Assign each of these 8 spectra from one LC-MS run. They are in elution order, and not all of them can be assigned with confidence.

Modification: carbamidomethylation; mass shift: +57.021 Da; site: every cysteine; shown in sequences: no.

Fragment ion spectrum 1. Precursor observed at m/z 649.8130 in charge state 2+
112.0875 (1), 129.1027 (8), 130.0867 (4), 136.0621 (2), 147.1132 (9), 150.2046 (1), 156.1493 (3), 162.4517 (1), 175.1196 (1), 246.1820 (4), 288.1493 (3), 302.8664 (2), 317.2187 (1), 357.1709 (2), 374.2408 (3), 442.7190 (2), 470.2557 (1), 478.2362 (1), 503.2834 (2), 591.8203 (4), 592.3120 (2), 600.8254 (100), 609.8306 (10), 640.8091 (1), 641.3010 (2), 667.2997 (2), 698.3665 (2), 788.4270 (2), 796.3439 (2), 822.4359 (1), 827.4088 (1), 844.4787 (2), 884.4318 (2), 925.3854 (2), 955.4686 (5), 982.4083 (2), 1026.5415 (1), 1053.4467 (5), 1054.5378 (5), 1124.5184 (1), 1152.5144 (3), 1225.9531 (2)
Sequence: RMS[Phospho]LVEEGAVK (99%)
Molecular formula: C51H92N15O20PS; Mass error: +1.0 ppm; Backbone bonds with an ion: 8 of 10
Annotated peaks:
m/z 600.8254: p-H3PO4++
m/z 147.1132: y1+
m/z 129.1027: y1-H2O+
m/z 1053.4467: b9+
m/z 1054.5378: b10-H3PO4+
m/z 955.4686: b9-H3PO4+
m/z 246.1820: y2+
m/z 130.0867: y1-NH3+
m/z 1152.5144: b10+
m/z 374.2408: y4+
m/z 288.1493: b2+
m/z 442.7190: b8-H3PO4++
m/z 982.4083: b8+
m/z 884.4318: b8-H3PO4+
m/z 357.1709: b3-H3PO4+
m/z 503.2834: y5+
m/z 698.3665: b6-H3PO4+
m/z 925.3854: b7+
m/z 796.3439: b6+
m/z 667.2997: b5+
m/z 844.4787: y8+
m/z 641.3010: p-NH3++
m/z 827.4088: b7-H3PO4+
m/z 470.2557: b4-H3PO4+
m/z 112.0875: immonium R-NH3
m/z 640.8091: p-H2O++
m/z 317.2187: y3+
m/z 478.2362: b9-H3PO4++
m/z 1124.5184: y10-H2O+

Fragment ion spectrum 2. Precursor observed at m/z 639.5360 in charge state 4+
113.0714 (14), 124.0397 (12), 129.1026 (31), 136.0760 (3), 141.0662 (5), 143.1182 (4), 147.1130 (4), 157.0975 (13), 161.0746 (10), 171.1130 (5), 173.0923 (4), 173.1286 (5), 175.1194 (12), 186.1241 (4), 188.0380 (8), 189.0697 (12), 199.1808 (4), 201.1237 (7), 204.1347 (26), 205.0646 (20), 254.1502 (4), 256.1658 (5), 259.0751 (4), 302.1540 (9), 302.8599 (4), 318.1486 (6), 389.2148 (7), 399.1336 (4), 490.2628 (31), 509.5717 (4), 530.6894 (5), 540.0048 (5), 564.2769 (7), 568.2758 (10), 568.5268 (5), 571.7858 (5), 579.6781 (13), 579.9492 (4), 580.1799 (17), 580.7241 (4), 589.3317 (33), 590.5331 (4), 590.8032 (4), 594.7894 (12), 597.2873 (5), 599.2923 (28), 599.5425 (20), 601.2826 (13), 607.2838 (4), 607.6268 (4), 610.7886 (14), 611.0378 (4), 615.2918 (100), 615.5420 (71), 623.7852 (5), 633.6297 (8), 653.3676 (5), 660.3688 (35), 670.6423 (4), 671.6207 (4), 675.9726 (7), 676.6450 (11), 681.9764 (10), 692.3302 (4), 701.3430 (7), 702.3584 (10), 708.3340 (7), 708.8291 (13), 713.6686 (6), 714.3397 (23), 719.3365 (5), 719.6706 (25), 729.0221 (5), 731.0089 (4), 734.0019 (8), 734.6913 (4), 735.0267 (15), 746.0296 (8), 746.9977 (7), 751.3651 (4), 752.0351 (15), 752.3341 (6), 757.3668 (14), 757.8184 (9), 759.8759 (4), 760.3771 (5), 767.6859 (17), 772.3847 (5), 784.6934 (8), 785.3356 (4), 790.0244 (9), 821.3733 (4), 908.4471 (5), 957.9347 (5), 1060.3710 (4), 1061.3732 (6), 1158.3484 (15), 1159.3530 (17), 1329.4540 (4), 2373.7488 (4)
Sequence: GM[Oxidation]IIEHEGDRPSS[Phospho]KTEIEMDGK (45%) / GM[Oxidation]IIEHEGDRPS[Phospho]SKTEIEMDGK (30%) / GM[Oxidation]IIEHEGDRPSSKT[Phospho]EIEMDGK (15%)
The peaks do not settle the modification site.
Annotated peaks under the best match:
m/z 129.1026: y1-H2O+
m/z 204.1347: y2+
m/z 205.0646: b2+
m/z 318.1486: b3+
m/z 141.0662: b2-CH4SO+
m/z 147.1130: y1+
m/z 692.3302: y6+
m/z 254.1502: b3-CH4SO+
m/z 821.3733: y7+
m/z 186.1241: y2-H2O+

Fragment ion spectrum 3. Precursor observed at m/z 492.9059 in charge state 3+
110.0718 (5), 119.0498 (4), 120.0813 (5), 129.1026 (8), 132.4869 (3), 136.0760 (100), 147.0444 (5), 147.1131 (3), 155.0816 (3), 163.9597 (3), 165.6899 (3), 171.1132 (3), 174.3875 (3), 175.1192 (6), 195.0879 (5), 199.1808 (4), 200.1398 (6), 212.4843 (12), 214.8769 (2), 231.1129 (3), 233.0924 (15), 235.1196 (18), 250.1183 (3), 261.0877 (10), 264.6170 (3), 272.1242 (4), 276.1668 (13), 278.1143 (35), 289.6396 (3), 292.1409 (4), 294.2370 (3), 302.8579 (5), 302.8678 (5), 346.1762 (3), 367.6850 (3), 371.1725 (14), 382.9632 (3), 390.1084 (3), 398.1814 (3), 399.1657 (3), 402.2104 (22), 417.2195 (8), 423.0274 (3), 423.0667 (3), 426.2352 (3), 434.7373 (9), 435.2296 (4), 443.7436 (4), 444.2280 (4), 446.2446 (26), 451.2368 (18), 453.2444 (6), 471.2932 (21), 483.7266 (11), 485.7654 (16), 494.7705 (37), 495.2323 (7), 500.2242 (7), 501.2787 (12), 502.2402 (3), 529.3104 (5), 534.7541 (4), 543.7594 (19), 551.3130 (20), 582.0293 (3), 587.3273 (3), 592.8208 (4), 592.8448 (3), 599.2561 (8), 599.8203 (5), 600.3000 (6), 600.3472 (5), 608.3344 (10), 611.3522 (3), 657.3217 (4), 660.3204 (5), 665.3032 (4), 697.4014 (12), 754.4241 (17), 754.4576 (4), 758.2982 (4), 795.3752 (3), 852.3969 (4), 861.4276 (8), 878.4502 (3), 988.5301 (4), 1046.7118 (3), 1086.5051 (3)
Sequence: YNIPHGPVVGS[Phospho]TR (98%)
Molecular formula: C62H98N19O21P; Mass error: +2.5 ppm; Backbone bonds with an ion: 9 of 12
Annotated peaks:
m/z 136.0760: immonium Y
m/z 494.7705: y10-H3PO4++
m/z 278.1143: b2+
m/z 446.2446: y9-H3PO4++
m/z 402.2104: y4-H3PO4+
m/z 551.3130: y11-H3PO4++
m/z 543.7594: y10++
m/z 235.1196: internal PH
m/z 754.4241: y8-H3PO4+
m/z 276.1668: y2+
m/z 697.4014: y7-H3PO4+
m/z 501.2787: y5-H3PO4+
m/z 608.3344: y12-H3PO4++
m/z 261.0877: b2-NH3+
m/z 861.4276: b8-NH3+
m/z 599.2561: y5+
m/z 495.2323: y9++
m/z 600.3000: y11++
m/z 175.1192: y1+
m/z 600.3472: y6-H3PO4+
m/z 195.0879: internal HG
m/z 110.0718: immonium H
m/z 852.3969: y8+
m/z 657.3217: y12++
m/z 534.7541: y10-H2O++
m/z 292.1409: internal PHG
m/z 988.5301: y10-H3PO4+
m/z 665.3032: b6-NH3+
m/z 250.1183: a2+
m/z 155.0816: internal GP
m/z 1086.5051: y10+
m/z 878.4502: b8+
m/z 795.3752: y7+
m/z 587.3273: internal PHGPVV

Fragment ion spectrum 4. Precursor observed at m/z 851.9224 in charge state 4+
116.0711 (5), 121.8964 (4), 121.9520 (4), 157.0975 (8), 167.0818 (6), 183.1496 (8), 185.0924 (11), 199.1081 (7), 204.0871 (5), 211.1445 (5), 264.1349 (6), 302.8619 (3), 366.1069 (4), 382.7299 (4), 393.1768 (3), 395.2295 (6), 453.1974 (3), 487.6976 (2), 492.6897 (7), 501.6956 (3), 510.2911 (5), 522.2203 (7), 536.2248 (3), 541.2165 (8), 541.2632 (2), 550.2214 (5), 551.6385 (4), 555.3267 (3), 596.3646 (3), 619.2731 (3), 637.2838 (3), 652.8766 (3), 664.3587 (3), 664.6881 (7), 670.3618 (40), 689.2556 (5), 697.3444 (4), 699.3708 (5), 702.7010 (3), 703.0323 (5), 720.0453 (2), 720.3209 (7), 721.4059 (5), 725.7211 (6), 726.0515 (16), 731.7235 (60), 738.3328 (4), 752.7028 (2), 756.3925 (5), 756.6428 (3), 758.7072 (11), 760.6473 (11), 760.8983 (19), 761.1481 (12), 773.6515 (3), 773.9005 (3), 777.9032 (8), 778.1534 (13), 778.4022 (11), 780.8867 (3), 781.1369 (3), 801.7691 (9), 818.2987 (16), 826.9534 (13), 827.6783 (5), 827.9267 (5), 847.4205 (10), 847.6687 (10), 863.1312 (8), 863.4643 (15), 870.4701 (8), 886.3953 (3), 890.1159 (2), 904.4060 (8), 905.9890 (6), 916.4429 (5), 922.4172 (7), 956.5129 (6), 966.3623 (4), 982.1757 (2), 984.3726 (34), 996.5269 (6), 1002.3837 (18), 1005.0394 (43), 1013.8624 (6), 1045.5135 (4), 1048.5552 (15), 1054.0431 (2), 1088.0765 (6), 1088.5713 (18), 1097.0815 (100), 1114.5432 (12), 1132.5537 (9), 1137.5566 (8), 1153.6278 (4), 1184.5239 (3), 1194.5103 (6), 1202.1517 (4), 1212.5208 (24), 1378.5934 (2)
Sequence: TPS[Phospho]PPEEPSPLPSPTASPNHTLAPASPAPARPR (90%) / T[Phospho]PSPPEEPSPLPSPTASPNHTLAPASPAPARPR (5%)
The peaks do not settle the modification site.
Molecular formula: C146H231N42O50P; Mass error: +1.3 ppm; Backbone bonds with an ion: 18 of 32
Annotated peaks under the best match:
m/z 1097.0815: y22++
m/z 731.7235: y22+++
m/z 1005.0394: y20++
m/z 670.3618: y20+++
m/z 984.3726: b9-H2O+
m/z 1212.5208: b11+
m/z 760.8983: y30++++ M+1
m/z 1002.3837: b9+
m/z 1088.5713: y22-NH3++
m/z 818.2987: b7+
m/z 1048.5552: y21++
m/z 863.4643: y26+++ M+1
m/z 826.9534: y16++
m/z 1114.5432: b11-H3PO4+
m/z 761.1481: y30++++ M+2
m/z 760.6473: y30++++
m/z 185.0924: internal PS
m/z 847.4205: p-H2O++++
m/z 847.6687: p-NH3++++
m/z 801.7691: y24+++
m/z 870.4701: y17++
m/z 183.1496: internal PL-CO
m/z 904.4060: b9-H3PO4+
m/z 157.0975: internal PS-CO
m/z 863.1312: y26+++
m/z 199.1081: b2+
m/z 720.3209: b7-H3PO4+
m/z 1013.8624: y30+++
m/z 395.2295: internal PSPL
m/z 167.0818: internal PS-H2O
m/z 1194.5103: b11-H2O+
m/z 996.5269: y20-NH3++
m/z 956.5129: y19++
m/z 905.9890: y18++
m/z 1088.0765: y22-H2O++
m/z 211.1445: internal PL
m/z 699.3708: y21+++
m/z 689.2556: b6+
m/z 510.2911: y10++
m/z 721.4059: y14++
m/z 382.7299: y7++
m/z 1202.1517: y24++
m/z 551.6385: y16+++
m/z 1153.6278: y23++
m/z 366.1069: b3+
m/z 652.8766: y13++
m/z 596.3646: y5+
m/z 637.2838: internal PPEEPS
m/z 453.1974: internal PPEE
m/z 1184.5239: a11+
m/z 1378.5934: b13-H2O+
m/z 541.2632: internal PSPTAS

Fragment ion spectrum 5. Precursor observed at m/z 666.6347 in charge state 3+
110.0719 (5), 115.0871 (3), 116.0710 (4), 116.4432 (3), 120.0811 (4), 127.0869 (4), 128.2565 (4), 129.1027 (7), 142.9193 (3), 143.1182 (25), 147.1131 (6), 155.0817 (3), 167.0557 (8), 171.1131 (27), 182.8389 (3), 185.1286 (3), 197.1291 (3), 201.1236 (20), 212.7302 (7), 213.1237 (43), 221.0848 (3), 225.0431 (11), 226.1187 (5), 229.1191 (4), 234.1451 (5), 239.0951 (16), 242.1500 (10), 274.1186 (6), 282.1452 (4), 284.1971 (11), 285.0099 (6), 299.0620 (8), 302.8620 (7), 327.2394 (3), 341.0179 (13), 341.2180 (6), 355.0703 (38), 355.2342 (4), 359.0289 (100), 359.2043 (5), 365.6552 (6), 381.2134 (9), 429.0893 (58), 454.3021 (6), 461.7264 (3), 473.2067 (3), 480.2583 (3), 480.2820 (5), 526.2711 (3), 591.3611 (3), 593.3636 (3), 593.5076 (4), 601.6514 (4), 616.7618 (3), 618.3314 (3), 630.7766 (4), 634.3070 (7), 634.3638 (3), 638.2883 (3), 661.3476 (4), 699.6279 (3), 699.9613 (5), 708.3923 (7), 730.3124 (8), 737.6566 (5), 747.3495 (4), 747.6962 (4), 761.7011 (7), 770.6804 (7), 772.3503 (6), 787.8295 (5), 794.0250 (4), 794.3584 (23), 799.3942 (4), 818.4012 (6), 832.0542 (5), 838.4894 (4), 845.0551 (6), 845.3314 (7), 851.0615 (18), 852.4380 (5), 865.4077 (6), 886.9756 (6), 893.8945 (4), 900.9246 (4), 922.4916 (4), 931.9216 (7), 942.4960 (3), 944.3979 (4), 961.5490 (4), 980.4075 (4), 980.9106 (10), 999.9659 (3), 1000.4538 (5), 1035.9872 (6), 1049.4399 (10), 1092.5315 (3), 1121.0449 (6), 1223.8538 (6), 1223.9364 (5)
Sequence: VADGKS[Phospho]VT[Phospho]GTDVDIVFSK (55%) / VADGKSVT[Phospho]GT[Phospho]DVDIVFSK (20%) / VADGKS[Phospho]VTGT[Phospho]DVDIVFSK (20%)
The peaks do not settle the modification site.
Annotated peaks under the best match:
m/z 171.1131: b2+
m/z 143.1182: a2+
m/z 381.2134: y3+
m/z 708.3923: y6+
m/z 129.1027: y1-H2O+
m/z 865.4077: y16-H3PO4++
m/z 147.1131: y1+
m/z 234.1451: y2+
m/z 480.2820: y4+
m/z 922.4916: y8+
m/z 900.9246: y17-H3PO4++
m/z 120.0811: immonium F
m/z 593.3636: y5+

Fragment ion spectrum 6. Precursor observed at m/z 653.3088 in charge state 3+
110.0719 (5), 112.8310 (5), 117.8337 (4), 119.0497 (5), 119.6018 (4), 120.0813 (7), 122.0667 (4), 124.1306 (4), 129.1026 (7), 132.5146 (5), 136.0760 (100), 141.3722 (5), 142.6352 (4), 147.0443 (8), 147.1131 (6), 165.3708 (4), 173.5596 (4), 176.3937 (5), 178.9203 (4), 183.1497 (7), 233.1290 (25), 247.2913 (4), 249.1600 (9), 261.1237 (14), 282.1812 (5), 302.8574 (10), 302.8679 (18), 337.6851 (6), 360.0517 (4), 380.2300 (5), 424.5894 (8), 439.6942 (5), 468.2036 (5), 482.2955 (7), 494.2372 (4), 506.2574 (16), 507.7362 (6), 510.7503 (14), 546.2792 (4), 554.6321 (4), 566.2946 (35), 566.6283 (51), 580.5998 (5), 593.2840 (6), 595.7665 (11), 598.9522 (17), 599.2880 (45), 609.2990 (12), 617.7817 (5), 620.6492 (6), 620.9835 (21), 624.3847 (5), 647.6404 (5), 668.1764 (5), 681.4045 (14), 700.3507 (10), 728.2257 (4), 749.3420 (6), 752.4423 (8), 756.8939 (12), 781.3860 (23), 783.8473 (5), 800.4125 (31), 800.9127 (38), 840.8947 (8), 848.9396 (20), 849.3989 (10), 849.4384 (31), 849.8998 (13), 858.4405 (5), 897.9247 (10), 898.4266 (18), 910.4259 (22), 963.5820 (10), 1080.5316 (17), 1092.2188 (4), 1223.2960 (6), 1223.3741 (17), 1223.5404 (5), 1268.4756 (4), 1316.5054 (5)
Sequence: YPSLS[Phospho]LHGIEGAFSGSGAK (99%)
Molecular formula: C84H129N22O30P; Mass error: +3.2 ppm; Backbone bonds with an ion: 11 of 18
Annotated peaks:
m/z 136.0760: immonium Y
m/z 800.9127: y17-H3PO4++ M+1
m/z 849.4384: y18-H3PO4++ M+1
m/z 800.4125: y17-H3PO4++
m/z 233.1290: a2+
m/z 781.3860: y9+
m/z 910.4259: y10+
m/z 848.9396: y18-H3PO4++
m/z 898.4266: y18++ M+1
m/z 598.9522: y18+++
m/z 1080.5316: y12+
m/z 506.2574: y6+
m/z 261.1237: b2+
m/z 849.8998: y17++ M+1
m/z 609.2990: y13++
m/z 756.8939: y16-H3PO4++
m/z 700.3507: y15-H3PO4++
m/z 897.9247: y18++
m/z 849.3989: y17++
m/z 120.0813: immonium F
m/z 129.1026: y1-H2O+
m/z 620.6492: p-H3PO4+++
m/z 749.3420: y15++
m/z 147.1131: y1+
m/z 439.6942: b7++
m/z 110.0719: immonium H
m/z 617.7817: b11++
m/z 468.2036: b8++

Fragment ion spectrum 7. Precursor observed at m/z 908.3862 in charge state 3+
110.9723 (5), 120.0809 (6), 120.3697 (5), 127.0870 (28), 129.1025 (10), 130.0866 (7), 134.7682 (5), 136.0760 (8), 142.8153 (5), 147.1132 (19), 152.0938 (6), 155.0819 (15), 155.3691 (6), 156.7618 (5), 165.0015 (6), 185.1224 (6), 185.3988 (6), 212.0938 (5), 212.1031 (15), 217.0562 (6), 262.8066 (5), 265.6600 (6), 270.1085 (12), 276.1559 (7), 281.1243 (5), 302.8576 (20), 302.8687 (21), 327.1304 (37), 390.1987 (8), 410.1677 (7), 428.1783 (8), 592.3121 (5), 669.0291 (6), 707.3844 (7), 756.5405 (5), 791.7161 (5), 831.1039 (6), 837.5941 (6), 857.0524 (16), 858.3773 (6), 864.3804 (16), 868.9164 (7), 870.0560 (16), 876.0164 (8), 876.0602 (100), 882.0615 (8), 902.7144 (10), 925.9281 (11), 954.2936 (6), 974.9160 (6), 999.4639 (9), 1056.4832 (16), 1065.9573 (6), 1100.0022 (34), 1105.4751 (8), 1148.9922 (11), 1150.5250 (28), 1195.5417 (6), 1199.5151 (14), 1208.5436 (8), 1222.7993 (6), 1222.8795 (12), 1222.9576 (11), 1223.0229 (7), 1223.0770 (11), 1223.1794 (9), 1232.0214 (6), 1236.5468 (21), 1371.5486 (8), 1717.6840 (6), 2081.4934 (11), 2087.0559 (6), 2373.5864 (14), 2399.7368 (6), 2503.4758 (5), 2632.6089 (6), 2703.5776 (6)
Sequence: GPGDTSNFDDYEEEEIRVS[Phospho]INEK (65%) / GPGDTSNFDDY[Phospho]EEEEIRVSINEK (15%) / GPGDTS[Phospho]NFDDYEEEEIRVSINEK (10%)
The peaks do not settle the modification site.
Annotated peaks under the best match:
m/z 327.1304: b4+
m/z 127.0870: a2+
m/z 147.1132: y1+
m/z 155.0819: b2+
m/z 212.1031: b3+
m/z 270.1085: internal PGD
m/z 902.7144: p-NH3+++
m/z 129.1025: y1-H2O+
m/z 428.1783: b5+
m/z 390.1987: y3+
m/z 136.0760: immonium Y
m/z 276.1559: y2+
m/z 410.1677: b5-H2O+
m/z 130.0866: y1-NH3+
m/z 120.0809: immonium F

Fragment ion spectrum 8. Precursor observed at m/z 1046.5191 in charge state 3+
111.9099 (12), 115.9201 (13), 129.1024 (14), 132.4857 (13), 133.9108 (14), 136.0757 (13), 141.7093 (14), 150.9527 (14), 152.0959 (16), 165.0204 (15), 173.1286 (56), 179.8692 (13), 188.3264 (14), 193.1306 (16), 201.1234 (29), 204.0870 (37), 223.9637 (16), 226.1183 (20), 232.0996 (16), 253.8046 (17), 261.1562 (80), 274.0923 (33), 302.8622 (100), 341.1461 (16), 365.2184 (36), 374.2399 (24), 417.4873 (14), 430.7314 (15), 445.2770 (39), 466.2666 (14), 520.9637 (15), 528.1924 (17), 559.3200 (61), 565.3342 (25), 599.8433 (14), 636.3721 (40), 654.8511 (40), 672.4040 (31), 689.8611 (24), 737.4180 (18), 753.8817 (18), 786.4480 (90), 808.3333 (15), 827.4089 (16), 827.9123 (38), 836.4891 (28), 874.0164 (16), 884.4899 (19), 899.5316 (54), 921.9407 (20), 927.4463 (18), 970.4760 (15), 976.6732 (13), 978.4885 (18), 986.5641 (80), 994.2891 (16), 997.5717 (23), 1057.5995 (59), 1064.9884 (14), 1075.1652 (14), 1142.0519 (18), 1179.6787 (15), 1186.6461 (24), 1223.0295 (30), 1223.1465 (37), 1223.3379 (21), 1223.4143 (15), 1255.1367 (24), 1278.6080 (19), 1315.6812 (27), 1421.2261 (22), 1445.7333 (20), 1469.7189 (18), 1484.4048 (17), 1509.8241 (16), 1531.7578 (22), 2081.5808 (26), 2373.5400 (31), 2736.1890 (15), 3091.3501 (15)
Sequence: TVPPAVTGITFLS[Phospho]GGQSEEEASINLNAINK (85%) / TVPPAVTGITFLSGGQS[Phospho]EEEASINLNAINK (10%)
The peaks do not settle the modification site.
Molecular formula: C133H218N35O50P; Mass error: +0.8 ppm; Backbone bonds with an ion: 16 of 29
Annotated peaks under the best match:
m/z 786.4480: y7+
m/z 261.1562: y2+
m/z 986.5641: y9+
m/z 559.3200: y5+
m/z 1057.5995: y10+
m/z 173.1286: a2+
m/z 899.5316: y8+
m/z 445.2770: y4+
m/z 365.2184: internal VPPA
m/z 672.4040: y6+
m/z 201.1234: b2+
m/z 836.4891: b9+
m/z 1315.6812: y12+
m/z 565.3342: b6+
m/z 1186.6461: y11+
m/z 374.2399: y3+
m/z 1531.7578: y14+
m/z 921.9407: y18-H3PO4++
m/z 1278.6080: y24-NH3++
m/z 978.4885: y19-H3PO4++
m/z 1179.6787: b12-H2O+
m/z 466.2666: b5+
m/z 129.1024: y1-H2O+

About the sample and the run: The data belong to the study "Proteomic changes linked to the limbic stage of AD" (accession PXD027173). The material is from Homo sapiens. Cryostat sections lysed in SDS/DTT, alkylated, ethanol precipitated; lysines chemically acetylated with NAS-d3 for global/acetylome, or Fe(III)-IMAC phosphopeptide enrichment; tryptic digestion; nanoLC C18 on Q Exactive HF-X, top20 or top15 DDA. Experimental condition: material: brain tissue, entorhinal cortex; clinical group: Alzheimer's disease (Braak stage III-IV); extract: Fe(III)-IMAC phosphopeptide enrichment. Digestion was done with trypsin. Fragmentation was carried out by HCD.